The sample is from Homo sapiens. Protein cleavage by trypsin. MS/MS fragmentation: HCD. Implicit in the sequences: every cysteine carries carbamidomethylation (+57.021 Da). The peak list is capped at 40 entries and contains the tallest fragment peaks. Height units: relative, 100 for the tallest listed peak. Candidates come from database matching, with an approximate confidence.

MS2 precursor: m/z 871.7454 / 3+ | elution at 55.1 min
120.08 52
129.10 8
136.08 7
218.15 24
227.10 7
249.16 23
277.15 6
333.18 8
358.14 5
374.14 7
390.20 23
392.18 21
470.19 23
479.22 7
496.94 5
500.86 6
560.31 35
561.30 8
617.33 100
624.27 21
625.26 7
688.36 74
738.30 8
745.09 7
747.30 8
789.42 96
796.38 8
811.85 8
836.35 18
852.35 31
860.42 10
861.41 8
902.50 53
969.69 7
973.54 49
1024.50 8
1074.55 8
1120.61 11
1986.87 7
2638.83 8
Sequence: IYDSPEM[Oxidation]PENEATFAITAGGIGDAK, secure, 99%
Molecular formula: C113H173N27O42S
Mass error: +7.3 ppm
Explained intensity: 80%
Bonds covered: 14 of 24
Source protein: Meiotic recombination protein DMC1/LIM15 homolog (DMC1, Q14565)
Organism: Homo sapiens
Observed mass: 2612.214 Da
Peaks accounted for: {"218.15": "y2+", "333.18": "y3+", "390.20": "y4+", "560.31": "y6+", "617.33": "y7+", "688.36": "y8+", "789.42": "y9+", "902.50": "y10+", "973.54": "y11+", "1120.61": "y12+", "277.15": "b2+", "392.18": "b3+", "479.22": "b4+", "852.35": "b7+", "129.10": "y1-H2O+", "249.16": "a2+", "227.10": "internal PE", "374.14": "internal PEM[Oxidation]", "470.19": "internal PENE", "120.08": "F immonium", "136.08": "Y immonium"}